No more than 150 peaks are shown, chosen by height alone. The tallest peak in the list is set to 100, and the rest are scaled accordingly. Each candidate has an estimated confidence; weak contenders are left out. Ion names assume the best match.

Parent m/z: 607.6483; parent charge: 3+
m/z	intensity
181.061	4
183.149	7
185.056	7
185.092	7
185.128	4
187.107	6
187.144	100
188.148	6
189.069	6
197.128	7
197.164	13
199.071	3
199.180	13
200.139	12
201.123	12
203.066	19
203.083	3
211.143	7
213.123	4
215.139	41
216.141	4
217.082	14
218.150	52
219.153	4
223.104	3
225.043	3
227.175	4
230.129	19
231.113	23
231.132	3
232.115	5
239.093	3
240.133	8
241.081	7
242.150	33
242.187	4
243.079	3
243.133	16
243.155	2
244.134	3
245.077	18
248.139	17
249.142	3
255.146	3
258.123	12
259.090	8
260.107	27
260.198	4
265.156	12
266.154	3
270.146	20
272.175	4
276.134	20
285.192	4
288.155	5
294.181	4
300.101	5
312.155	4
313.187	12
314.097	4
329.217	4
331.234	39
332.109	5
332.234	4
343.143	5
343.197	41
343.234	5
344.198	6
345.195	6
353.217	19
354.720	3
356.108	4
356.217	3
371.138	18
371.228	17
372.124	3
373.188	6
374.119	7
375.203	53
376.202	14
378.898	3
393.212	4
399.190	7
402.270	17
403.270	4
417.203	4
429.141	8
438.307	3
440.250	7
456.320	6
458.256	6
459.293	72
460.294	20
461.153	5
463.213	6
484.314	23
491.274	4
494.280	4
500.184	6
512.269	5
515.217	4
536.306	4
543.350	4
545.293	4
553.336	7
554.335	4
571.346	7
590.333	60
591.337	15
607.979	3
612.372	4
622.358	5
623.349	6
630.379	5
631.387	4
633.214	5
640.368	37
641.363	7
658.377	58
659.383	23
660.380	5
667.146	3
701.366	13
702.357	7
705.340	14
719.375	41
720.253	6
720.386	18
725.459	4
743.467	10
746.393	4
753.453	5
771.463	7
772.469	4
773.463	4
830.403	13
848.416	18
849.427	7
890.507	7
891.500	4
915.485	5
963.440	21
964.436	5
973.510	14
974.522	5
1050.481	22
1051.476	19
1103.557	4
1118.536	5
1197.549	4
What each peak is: y2 +AK (218.150) | y3 +L (331.234) | y4 +A (402.270) | y5 +G (459.293) | y6 +M (590.333) | y7 +E (719.375) | y8 +E (848.416) | y9 +D (963.440) | y10 +S (1050.481) | b2 +KL (242.187) | b3 +E (371.228) | b4 +L (484.314) | b5 +S (571.346) | b6 +S (658.377) | b7 +I (771.463) | b9 +SD (973.510) | y2-H2O (200.139) | y2-NH3 (201.123) | y7-H2O (701.366) | y7-NH3 (702.357) | y8-H2O (830.403) | b3-H2O (353.217) | b5-H2O (553.336) | b6-H2O (640.368) | b7-H2O (753.453) | a3 (343.234) | a4 (456.320) | a5 (543.350) | a6 (630.379) | a7 (743.467) | internal SD-H2O (185.056) | internal AL (185.128) | internal MG (189.069) | internal SD (203.066) | internal LE-CO (215.139) | internal DE-CO (217.082) | internal EE-H2O (241.081) | internal GAL (242.150) | internal LE (243.133) | internal DE (245.077) | internal EE (259.090) | internal MGA (260.107) | internal LSS-H2O (270.146) | internal LSS (288.155) | internal GALA (313.187) | internal SDE-H2O (314.097) | internal SDE (332.109) | internal DEE-H2O (356.108) | internal LEL (356.217) | internal MGAL (373.188) | internal DEE (374.119) | internal SDEE (461.153) | internal LE-CO isotope (216.141) | y2 isotope (219.153) | internal LE isotope (244.134) | y3 isotope (332.234) | y4 isotope (403.270) | y5 isotope (460.294) | b5-H2O isotope (554.335) | y6 isotope (591.337) | a6 isotope (631.387) | b6 isotope (659.383) | b7 isotope (772.469) | y9 isotope (964.436) | y10 isotope (1051.476)
ID: KLELSSISDEEMGALAK 99%
Modifications: none
Elemental formula: C77H133N19O29S
Monoisotopic mass: 1819.9237 Da
Intensity explained: 59%
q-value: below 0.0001
Species: Leishmania mexicana

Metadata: The sample originates from Leishmania mexicana MHOM/GT/2001/U1103. The sample: strain: MHOM/GT/2001/U1103 Cas9 T7; material: flagellar skeletons (axonemes) of promastigotes; genotype: parental (Cas9 T7); extract: detergent- and salt-insoluble flagellar skeleton fraction. Cleavage enzyme: trypsin. MS2 spectra: HCD, acquired on Q Exactive.